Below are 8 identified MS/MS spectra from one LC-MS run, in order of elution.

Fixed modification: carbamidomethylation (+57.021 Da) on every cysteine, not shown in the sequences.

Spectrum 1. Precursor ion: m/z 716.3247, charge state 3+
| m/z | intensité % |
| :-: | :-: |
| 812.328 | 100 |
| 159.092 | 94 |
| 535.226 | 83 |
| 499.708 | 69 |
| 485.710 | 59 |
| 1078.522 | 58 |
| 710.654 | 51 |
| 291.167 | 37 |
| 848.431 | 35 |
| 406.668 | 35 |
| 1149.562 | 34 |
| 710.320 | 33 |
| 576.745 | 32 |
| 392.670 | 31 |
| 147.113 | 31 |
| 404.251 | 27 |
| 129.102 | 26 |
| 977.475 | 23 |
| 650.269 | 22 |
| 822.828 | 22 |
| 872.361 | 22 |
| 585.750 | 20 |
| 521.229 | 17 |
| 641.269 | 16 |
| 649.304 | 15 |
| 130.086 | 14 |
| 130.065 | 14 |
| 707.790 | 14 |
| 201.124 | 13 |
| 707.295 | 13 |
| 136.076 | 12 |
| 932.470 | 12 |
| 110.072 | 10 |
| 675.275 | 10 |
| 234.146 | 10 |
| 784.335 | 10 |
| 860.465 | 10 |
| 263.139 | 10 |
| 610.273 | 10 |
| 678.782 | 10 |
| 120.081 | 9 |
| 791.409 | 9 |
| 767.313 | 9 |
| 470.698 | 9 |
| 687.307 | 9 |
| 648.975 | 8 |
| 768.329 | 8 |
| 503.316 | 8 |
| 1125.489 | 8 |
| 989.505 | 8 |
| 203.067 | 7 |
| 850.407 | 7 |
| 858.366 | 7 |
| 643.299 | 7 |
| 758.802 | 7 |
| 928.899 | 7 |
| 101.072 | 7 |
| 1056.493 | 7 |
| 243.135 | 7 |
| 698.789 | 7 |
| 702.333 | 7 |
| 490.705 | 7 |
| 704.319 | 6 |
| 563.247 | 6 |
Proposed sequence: SDSDRGGHWATEGCQVLGSK
How sure: 99%
Molecular formula: C87H135N29O33S; Precursor mass error: +1.2 ppm; Bonds covered: 14 of 19
Peak labels: 101.072 imm. Q | 110.072 imm. H | 129.102 y1-H2O | 130.086 y1-NH3 | 147.113 y1 | 159.092 imm. W | 203.067 b2 | 234.146 y2 | 291.167 y3 | 404.251 y4 | 406.668 b8^2 | 490.705 b9-H2O^2 | 499.708 b9^2 | 503.316 y5 | 535.226 b10^2 | 576.745 b11-H2O^2 | 585.750 b11^2 | 641.269 b12-H2O^2 | 648.975 y18^3 | 649.304 y18^3+i | 650.269 b12^2 | 675.275 b7 | 678.782 b13^2 | 710.320 parent-H2O^3 | 710.654 parent-NH3^3 | 758.802 b14^2 | 784.335 a8 | 791.409 y7 | 812.328 b8 | 822.828 b15^2 | 848.431 y8 | 872.361 b16^2 | 928.899 b17^2 | 977.475 y9 | 1078.522 y10 | 1149.562 y11

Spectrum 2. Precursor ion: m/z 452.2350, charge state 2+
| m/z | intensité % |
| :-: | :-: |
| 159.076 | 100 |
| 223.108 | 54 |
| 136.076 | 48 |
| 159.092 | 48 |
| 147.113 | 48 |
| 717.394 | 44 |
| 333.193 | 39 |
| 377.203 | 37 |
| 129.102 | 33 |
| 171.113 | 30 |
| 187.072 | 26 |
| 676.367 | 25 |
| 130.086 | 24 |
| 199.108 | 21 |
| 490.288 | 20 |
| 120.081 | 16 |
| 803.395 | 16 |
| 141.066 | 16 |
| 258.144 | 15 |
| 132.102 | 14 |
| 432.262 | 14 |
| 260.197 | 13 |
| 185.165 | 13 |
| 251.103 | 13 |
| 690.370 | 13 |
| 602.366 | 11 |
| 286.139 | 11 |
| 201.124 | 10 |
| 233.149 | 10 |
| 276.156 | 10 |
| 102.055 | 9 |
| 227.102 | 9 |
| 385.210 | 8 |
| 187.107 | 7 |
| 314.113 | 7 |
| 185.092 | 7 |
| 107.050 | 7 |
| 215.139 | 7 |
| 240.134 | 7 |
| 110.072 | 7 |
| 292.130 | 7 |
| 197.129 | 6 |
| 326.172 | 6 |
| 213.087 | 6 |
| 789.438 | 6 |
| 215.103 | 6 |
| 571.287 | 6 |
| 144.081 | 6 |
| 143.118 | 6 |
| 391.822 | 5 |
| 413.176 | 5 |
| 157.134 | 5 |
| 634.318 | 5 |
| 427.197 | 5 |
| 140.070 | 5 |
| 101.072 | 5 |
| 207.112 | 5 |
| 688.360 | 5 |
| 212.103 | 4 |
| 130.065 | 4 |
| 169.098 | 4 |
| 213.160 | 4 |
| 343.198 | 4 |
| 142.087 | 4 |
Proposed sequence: DAN(deam)GIVWK
How sure: 98%
Molecular formula: C41H62N10O13; Precursor mass error: +6.3 ppm; Bonds covered: 5 of 7
Peak labels: 129.102 y1-H2O | 130.086 y1-NH3 | 147.113 y1 | 159.076 a2 | 159.092 imm. W | 187.072 b2 | 286.139 int(N(deam)GI) | 333.193 y2 | 385.210 int(N(deam)GIV) | 432.262 y3 | 602.366 y5 | 717.394 y6

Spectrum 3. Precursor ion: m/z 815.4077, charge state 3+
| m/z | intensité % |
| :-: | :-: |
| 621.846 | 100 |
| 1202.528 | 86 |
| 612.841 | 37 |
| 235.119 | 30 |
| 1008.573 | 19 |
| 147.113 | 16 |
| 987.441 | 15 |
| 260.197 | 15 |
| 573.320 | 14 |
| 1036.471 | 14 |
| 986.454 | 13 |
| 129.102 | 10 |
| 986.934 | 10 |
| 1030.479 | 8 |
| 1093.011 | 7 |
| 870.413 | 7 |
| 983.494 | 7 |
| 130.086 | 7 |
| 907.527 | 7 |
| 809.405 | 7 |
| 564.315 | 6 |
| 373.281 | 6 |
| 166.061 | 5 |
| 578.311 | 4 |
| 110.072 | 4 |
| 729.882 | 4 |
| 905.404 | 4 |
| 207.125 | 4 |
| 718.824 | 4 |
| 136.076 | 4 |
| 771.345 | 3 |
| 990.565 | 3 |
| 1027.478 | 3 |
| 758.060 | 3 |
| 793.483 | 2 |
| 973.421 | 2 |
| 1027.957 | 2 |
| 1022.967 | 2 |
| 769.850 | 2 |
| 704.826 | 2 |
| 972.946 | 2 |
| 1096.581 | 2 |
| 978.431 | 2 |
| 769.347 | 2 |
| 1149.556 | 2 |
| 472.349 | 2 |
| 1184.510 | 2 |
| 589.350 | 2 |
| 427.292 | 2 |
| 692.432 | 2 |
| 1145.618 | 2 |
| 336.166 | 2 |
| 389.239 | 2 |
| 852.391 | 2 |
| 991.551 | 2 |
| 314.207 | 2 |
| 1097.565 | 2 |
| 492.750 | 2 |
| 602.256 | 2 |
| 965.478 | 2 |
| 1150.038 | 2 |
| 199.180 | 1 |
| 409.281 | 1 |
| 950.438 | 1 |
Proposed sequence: GDSEGRLGVDTDPHTNTGYVIIK
How sure: 99%
Molecular formula: C104H166N30O38; Precursor mass error: +1.4 ppm; Bonds covered: 14 of 22
Peak labels: 110.072 imm. H | 129.102 y1-H2O | 130.086 y1-NH3 | 136.076 imm. Y | 147.113 y1 | 207.125 int(PH-CO) | 235.119 int(PH) | 260.197 y2 | 336.166 int(PHT) | 373.281 y3 | 472.349 y4 | 564.315 y10-H2O^2 | 573.320 y10^2 | 602.256 b6 | 612.841 y11-H2O^2 | 621.846 y11^2 | 692.432 y6 | 718.824 b14^2 | 729.882 y13^2 | 758.060 y21^3 | 769.347 b15^2 | 769.850 b15^2+i | 793.483 y7 | 809.405 parent-H2O^3 | 905.404 b18^2 | 907.527 y8 | 978.431 b19-NH3^2 | 986.454 b10 | 986.934 b19^2 | 987.441 b19^2+i | 990.565 y9-H2O | 991.551 y9-NH3 | 1008.573 y9 | 1027.957 b20-NH3^2 | 1036.471 b20^2 | 1093.011 b21^2 | 1149.556 b22^2 | 1184.510 b12-H2O | 1202.528 b12

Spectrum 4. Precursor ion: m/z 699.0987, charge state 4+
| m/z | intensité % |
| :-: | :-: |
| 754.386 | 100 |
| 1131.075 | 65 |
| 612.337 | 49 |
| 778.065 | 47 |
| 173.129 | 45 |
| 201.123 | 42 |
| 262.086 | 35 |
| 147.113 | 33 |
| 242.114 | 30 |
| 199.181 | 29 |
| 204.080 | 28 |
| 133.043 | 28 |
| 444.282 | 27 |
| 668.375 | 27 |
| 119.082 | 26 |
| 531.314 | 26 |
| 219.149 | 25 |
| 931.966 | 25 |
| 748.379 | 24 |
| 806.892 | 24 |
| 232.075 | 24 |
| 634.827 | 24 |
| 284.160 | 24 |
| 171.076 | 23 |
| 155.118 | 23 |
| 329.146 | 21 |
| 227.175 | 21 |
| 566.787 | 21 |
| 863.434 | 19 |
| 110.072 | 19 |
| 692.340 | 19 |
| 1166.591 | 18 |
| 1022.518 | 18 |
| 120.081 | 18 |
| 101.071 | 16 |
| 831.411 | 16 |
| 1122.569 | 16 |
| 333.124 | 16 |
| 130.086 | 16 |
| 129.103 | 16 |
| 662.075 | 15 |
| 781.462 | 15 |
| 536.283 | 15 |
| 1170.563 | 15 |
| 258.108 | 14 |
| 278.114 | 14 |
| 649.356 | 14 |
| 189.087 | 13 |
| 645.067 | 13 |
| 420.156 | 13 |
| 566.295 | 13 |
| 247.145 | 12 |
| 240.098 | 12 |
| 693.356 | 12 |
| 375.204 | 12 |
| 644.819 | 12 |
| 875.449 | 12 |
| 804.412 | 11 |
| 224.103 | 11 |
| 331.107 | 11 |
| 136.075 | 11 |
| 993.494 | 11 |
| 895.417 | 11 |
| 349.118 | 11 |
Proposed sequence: ISTCAPSTLHITQN(deam)TEQELHSPTVK
How sure: 90%
Molecular formula: C118H193N33O43S; Precursor mass error: +0.2 ppm; Bonds covered: 14 of 24
Peak labels: 101.071 imm. Q | 110.072 imm. H | 129.103 y1-H2O | 130.086 y1-NH3 | 133.043 imm. C(cam) | 147.113 y1 | 171.076 int(ST-H2O) | 173.129 a2 | 189.087 int(ST) | 201.123 b2 | 204.080 int(CA-CO) | 232.075 int(CA) | 240.098 int(EQ-H2O) | 258.108 int(EQ) | 262.086 int(TC) | 284.160 b3-H2O | 331.107 int(STC-H2O) | 333.124 int(TCA) | 349.118 int(STC) | 420.156 int(STCA) | 444.282 y4 | 531.314 y5 | 536.283 int(PSTLH) | 634.827 y11^2 | 668.375 y6 | 692.340 y12^2 | 754.386 y20^3 | 778.065 y21^3 | 781.462 y7 | 806.892 y14^2 | 831.411 y22^3 | 863.434 y15^2 | 931.966 y16^2 | 1122.569 y20-NH3^2 | 1131.075 y20^2 | 1166.591 y21^2
Probable co-eluting peptide: FVQFASQEIAEK (2+, m/z 698.86): 247.145 b2 | 375.204 b3 | 804.412 y7 | 875.449 y8 | 1022.518 y9

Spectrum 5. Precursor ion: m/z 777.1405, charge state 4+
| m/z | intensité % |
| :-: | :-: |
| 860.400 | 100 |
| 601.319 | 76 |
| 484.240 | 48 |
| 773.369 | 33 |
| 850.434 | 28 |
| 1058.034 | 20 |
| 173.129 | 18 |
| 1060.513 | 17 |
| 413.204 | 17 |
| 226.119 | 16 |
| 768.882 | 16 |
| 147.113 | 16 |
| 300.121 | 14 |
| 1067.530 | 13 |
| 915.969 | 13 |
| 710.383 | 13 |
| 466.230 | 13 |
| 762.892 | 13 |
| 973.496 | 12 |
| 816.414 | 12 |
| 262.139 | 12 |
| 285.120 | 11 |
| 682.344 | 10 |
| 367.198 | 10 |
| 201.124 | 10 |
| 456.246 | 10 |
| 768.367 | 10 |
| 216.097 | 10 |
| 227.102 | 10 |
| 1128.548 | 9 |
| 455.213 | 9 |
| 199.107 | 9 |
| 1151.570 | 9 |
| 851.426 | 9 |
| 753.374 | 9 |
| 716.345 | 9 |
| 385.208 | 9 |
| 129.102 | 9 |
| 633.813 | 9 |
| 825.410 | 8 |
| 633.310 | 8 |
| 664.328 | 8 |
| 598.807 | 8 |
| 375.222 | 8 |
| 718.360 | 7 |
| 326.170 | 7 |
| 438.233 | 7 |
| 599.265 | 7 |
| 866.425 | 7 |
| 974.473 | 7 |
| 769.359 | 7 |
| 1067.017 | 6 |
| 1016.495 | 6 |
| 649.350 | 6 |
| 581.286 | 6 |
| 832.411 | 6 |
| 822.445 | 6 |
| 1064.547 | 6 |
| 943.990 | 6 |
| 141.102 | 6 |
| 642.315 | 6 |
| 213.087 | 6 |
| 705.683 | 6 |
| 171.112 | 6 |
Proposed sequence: SPDLAPTPAPQSTPRNTVSQSISGDPEIDK
How sure: 99%
Molecular formula: C131H213N37O50; Precursor mass error: +2.2 ppm; Bonds covered: 18 of 29
Peak labels: 129.102 y1-H2O | 147.113 y1 | 171.112 int(PT-CO) | 173.129 int(TV-CO) | 199.107 int(PT) | 201.124 int(TV) | 213.087 int(PD) | 216.097 int(QS) | 226.119 int(PQ) | 227.102 int(PE) | 262.139 y2 | 300.121 b3 | 326.170 int(PDL) | 367.198 int(APTP) | 375.222 y3 | 385.208 a4 | 413.204 b4 | 455.213 int(DPEI) | 456.246 a5 | 466.230 b5-H2O | 484.240 b5 | 581.286 b6 | 601.319 y5 | 664.328 b7-H2O | 682.344 b7 | 716.345 y6 | 773.369 y7 | 832.411 b9-H2O | 850.434 b9 | 860.400 y8 | 866.425 b17^2 | 915.969 b18^2 | 973.496 y9 | 974.473 y28^3 | 1058.034 b21-H2O^2 | 1060.513 y10 | 1067.017 b21^2 | 1128.548 y21^2

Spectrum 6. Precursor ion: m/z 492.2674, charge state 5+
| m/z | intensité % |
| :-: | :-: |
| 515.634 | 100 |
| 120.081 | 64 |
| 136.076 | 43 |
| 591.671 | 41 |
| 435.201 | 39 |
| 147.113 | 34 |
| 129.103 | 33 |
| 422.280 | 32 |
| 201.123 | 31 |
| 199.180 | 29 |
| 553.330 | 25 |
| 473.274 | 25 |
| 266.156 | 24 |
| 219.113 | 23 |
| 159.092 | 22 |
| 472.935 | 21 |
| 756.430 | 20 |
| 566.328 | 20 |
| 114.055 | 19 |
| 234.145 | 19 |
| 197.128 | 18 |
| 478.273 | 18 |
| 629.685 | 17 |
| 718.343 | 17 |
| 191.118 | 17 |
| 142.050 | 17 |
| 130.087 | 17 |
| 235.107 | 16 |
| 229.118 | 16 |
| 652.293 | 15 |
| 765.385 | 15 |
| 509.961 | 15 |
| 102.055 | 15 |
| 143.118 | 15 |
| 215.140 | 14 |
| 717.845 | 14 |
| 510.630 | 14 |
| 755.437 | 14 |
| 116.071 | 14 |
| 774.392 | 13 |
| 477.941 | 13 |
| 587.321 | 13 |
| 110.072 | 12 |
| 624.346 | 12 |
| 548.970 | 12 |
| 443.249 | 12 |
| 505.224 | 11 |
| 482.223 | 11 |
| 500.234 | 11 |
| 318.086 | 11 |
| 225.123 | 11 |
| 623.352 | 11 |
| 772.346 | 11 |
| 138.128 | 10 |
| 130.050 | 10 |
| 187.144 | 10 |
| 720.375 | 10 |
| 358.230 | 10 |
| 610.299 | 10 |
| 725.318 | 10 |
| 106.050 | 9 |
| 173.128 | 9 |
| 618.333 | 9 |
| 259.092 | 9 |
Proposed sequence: QLEEANDLLRTESDTAVRLRK
How sure: 90%
Molecular formula: C102H177N33O37; Precursor mass error: +0.9 ppm; Bonds covered: 8 of 20
Peak labels: 102.055 imm. E | 129.103 y1-H2O | 130.087 y1-NH3 | 147.113 y1 | 225.123 b2-NH3 | 422.280 y7^2 | 477.941 y12^3 | 478.273 y12^3+i | 482.223 b4-H2O | 500.234 b4 | 515.634 y13^3 | 553.330 y14^3 | 591.671 y15^3 | 629.685 y16^3

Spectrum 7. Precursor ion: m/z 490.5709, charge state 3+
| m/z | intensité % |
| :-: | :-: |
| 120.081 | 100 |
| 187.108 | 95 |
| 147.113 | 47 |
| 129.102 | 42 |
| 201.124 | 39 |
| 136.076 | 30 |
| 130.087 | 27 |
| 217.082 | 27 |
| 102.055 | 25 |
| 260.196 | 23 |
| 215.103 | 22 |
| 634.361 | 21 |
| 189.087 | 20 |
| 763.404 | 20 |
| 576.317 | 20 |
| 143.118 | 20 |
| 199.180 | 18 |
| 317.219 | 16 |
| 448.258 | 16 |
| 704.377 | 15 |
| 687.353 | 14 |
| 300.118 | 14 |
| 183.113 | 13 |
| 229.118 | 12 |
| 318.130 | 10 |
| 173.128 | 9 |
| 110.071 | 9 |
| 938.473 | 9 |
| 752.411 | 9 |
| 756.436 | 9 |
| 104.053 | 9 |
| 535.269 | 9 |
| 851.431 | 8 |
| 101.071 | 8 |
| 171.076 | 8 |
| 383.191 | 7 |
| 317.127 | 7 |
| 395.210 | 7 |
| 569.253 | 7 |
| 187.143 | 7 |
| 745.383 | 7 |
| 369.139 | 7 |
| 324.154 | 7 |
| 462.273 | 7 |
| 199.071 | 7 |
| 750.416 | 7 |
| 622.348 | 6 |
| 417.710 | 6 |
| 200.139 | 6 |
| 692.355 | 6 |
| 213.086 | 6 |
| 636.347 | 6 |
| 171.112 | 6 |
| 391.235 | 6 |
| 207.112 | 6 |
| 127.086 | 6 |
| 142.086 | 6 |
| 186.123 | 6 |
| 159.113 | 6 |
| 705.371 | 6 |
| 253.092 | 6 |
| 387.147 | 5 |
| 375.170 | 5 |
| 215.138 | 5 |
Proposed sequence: DVSETSFQNAMLK
How sure: 99%
Molecular formula: C62H100N16O23S; Precursor mass error: +2.8 ppm; Bonds covered: 8 of 12
Peak labels: 101.071 imm. Q | 102.055 imm. E | 104.053 imm. M | 120.081 imm. F | 129.102 y1-H2O | 130.087 y1-NH3 | 147.113 y1 | 171.076 int(TS-H2O) | 187.108 a2 | 189.087 int(TS) | 199.071 int(SE-H2O) | 215.103 b2 | 217.082 int(SE) | 260.196 y2 | 300.118 int(SET-H2O) | 317.127 int(NAM) | 318.130 int(SET) | 391.235 y3 | 417.710 y7-NH3^2 | 462.273 y4 | 576.317 y5 | 687.353 y6-NH3 | 704.377 y6 | 938.473 y8

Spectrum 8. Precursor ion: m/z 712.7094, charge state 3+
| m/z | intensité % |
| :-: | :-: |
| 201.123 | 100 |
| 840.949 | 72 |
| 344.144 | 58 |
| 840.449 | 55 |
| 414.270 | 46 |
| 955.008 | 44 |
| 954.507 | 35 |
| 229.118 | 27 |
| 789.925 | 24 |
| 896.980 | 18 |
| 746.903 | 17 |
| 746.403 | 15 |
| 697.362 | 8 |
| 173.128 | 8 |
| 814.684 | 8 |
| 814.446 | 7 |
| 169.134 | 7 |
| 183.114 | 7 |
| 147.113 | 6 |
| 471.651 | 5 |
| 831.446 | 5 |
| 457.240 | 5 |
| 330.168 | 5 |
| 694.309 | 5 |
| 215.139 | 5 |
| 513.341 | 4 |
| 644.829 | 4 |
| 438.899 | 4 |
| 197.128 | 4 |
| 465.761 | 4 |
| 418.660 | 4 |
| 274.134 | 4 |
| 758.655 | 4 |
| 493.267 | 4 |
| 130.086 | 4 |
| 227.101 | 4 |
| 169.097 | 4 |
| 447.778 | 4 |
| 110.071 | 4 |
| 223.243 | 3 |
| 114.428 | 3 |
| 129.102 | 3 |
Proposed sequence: DLDITSPELRSVCHVPGLK
How sure: 90%
Molecular formula: C92H154N26O30S; Precursor mass error: +0.9 ppm; Bonds covered: 8 of 18
Peak labels: 110.071 imm. H | 129.102 y1-H2O | 130.086 y1-NH3 | 147.113 y1 | 169.134 int(VP-CO) | 197.128 int(VP) | 201.123 a2 | 215.139 int(IT) | 227.101 int(PE) | 229.118 b2 | 330.168 int(DIT) | 344.144 b3 | 414.270 y4 | 513.341 y5 | 746.403 y13^2 | 746.903 y13^2+i | 789.925 y14^2 | 831.446 y15-H2O^2 | 840.449 y15^2 | 840.949 y15^2+i | 896.980 y16^2 | 954.507 y17^2 | 955.008 y17^2+i

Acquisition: Sample organism: Homo sapiens. Recorded for this sample: material: colorectal tissue, microdissected cells (FFPE); clinical group: adenoma. Protein cleavage by trypsin. Spectra were acquired by HCD fragmentation.